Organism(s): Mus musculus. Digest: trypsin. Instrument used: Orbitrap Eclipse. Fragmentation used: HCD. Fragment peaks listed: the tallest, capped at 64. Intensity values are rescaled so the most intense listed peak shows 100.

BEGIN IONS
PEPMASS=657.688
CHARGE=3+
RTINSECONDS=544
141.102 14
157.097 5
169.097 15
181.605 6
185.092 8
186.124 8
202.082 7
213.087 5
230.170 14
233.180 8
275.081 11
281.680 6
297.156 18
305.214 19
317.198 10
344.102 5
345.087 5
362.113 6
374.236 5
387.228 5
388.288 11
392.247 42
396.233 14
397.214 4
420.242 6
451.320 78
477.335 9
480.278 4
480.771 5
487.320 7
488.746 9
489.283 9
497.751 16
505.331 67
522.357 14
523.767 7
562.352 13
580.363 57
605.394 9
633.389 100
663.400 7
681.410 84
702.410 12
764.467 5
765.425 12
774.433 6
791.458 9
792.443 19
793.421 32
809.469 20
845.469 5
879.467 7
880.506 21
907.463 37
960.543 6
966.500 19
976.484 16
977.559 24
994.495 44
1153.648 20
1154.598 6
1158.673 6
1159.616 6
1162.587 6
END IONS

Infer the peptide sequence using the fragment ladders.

Charge 3+ and m/z 657.688 put the neutral mass of the precursor at 1970.042 Da.

The y ladder begins at 19.018 (water plus a proton) and is read from the C-terminus:
y1 451.320: +432.302 = K(+304.21)
y2 580.363: +129.043 = E
y3 681.410: +101.047 = T
y4 809.469: +128.059 = Q
y5 880.506: +71.037 = A
y6 977.559: +97.053 = P
Last y ion to whole peptide (MH+): 993.49 = an unassigned stretch

b ladder from the N-terminus, baseline proton = 1.007:
b1 392.247: +391.240 = S with the terminal +304.21
b2 505.331: +113.084 = L/I
b3 633.389: +128.058 = Q
b4 793.421: +160.032 = C(+57.02)
b5 907.463: +114.042 = N
b6 994.495: +87.032 = S
b8 1162.587: +168.092 = a gap that could be A + P

The matched peptide is [TMTpro]-SLQC[Carbamidomethyl]NSPAQTEK[TMTpro], calculated mass 1970.039 Da. Telling L from I takes more than these masses.

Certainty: 99%
Annotation:
- 451.320: y1
- 580.363: y2
- 681.410: y3
- 809.469: y4
- 880.506: y5
- 977.559: y6
- 489.283: y6^2+
- 392.247: b1
- 505.331: b2
- 633.389: b3
- 793.421: b4
- 907.463: b5
- 994.495: b6
- 1162.587: b8
- 562.352: y2-18
- 281.680: y2-18^2+
- 663.400: y3-18
- 791.458: y4-18
- 792.443: y4-17
- 396.233: y4-18^2+
- 480.278: y6-18^2+
- 480.771: y6-17^2+
- 487.320: b2-18
- 976.484: b6-18
- 477.335: a2
- 605.394: a3
- 765.425: a4
- 879.467: a5
- 966.500: a6
- 141.102: internal-PA-28
- 157.097: internal-SP-28
- 169.097: internal-PA
- 185.092: internal-SP
- 202.082: internal-NS
- 275.081: internal-C[Carbamidomethyl]N
- 297.156: internal-PAQ
- 344.102: internal-C[Carbamidomethyl]NS-18
- 362.113: internal-C[Carbamidomethyl]NS
- 305.214: intact tag